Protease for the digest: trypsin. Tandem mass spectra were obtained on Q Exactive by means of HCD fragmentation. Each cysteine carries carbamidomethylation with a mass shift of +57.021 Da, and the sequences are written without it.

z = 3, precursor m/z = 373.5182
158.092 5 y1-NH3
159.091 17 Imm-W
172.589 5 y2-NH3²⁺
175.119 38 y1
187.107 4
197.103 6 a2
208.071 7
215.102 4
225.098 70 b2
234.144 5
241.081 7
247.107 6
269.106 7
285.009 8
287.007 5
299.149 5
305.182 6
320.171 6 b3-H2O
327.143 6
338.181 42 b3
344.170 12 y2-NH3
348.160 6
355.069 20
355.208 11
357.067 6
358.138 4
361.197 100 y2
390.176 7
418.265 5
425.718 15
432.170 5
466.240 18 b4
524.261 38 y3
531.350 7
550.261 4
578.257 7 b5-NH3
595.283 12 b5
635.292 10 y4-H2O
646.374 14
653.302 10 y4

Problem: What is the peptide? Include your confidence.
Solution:
1) SHIQEYWR [99%]

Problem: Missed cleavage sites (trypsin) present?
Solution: No site was missed.